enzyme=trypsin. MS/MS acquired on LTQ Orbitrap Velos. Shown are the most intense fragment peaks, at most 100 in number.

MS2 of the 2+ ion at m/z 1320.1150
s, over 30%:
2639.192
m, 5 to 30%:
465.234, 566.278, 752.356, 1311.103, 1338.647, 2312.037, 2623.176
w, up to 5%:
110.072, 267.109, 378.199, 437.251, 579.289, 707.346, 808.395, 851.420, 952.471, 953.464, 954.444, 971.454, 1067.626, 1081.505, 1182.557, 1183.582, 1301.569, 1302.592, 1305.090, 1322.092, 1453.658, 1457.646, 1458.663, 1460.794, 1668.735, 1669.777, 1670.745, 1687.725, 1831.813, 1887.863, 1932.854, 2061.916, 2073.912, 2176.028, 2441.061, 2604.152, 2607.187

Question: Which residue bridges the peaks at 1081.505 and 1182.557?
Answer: The step is 101.052; threonine (T) has residue mass 101.048 and matches it.

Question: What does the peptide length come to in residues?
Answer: It contains 24 residues.

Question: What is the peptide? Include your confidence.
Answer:
* VVEHNQTYSQDGVTETVWTSGSSK (confident, 99%)

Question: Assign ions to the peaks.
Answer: 110.072 (Imm-H); 267.109 (internal EH); 378.199 (y4); 465.234 (y5); 566.278 (y6); 579.289 (b5); 707.346 (b6); 752.356 (y7); 808.395 (b7); 851.420 (y8); 952.471 (y9); 953.464 (b8-H2O); 954.444 (b8-NH3); 971.454 (b8); 1081.505 (y10); 1182.557 (y11); 1301.569 (b11); 1311.103 (precursor-H2O^2+); 1338.647 (y13); 1453.658 (y14); 1457.646 (b13); 1669.777 (b15-H2O); 1670.745 (b15-NH3); 1687.725 (b15); 1831.813 (y17); 1887.863 (b17); 1932.854 (y18); 2073.912 (b18); 2312.037 (y21); 2441.061 (y22)